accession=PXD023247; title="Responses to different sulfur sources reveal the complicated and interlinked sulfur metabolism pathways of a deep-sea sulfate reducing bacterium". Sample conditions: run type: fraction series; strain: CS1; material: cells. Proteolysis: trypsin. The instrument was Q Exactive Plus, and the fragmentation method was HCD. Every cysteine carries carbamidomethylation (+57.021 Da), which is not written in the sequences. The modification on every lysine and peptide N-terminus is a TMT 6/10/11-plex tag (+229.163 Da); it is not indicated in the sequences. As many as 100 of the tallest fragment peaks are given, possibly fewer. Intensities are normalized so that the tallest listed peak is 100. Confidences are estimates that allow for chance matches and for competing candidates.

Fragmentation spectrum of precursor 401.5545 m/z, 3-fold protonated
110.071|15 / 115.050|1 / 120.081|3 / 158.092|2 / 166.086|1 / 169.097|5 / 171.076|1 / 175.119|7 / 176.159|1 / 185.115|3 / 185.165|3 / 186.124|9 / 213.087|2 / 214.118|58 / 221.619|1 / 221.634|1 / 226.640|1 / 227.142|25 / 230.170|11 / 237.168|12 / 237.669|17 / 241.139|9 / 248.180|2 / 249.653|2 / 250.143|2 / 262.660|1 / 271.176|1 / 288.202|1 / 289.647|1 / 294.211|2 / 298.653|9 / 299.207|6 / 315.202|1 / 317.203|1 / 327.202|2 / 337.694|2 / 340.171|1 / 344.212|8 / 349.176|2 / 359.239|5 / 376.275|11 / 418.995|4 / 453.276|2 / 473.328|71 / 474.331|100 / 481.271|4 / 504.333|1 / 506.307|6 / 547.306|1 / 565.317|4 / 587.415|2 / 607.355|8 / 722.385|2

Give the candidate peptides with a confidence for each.
GGHN(deam)TFAIR
Estimated probability: 99%

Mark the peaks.
imm(H) 110.07, imm(F) 120.08, y1-NH3 158.09, y1 175.12, tag ion 230.17, b3++ 241.14, y2-NH3 271.18, y2 288.20, b4-H2O++ 289.65, b4++ 298.65, b5-H2O++ 340.17, b2 344.21, b5++ 349.18, y3 359.24, a3 453.28, b3 481.27, y4 506.31, y5 607.36, y6 722.39